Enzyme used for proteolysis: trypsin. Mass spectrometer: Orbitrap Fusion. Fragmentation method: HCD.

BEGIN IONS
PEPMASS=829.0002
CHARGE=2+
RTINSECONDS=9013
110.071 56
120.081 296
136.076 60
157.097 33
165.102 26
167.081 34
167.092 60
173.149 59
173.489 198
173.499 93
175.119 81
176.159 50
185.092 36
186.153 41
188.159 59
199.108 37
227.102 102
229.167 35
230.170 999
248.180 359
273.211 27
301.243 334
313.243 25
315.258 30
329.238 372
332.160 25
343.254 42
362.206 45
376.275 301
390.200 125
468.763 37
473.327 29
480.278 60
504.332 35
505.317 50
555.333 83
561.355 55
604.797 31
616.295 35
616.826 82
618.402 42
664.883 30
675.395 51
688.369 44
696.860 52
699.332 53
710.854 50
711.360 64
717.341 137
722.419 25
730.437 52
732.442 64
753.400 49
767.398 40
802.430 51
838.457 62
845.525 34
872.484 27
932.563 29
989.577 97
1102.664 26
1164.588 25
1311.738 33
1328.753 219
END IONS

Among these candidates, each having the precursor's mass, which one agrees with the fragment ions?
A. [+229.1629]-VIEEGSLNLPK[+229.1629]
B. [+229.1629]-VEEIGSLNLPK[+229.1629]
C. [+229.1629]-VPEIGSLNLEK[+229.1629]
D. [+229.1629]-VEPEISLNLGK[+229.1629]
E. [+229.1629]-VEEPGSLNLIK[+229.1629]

C. Counting the matched b and y ions gives 5 for A, 5 for B, 12 for C, 6 for D and 4 for E.

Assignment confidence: 99%
Matched peaks:
- intact tag, 230.170
- a1+, 301.243
- b1+, 329.238
- y1+, 376.275
- y2+, 505.317
- b3+, 555.333
- y3+, 618.402
- y10++, 664.883
- y4+, 732.442
- y5+, 845.525
- y6+, 932.563
- y7+, 989.577
- y8+, 1102.664
- y10-NH3+, 1311.738
- y10+, 1328.753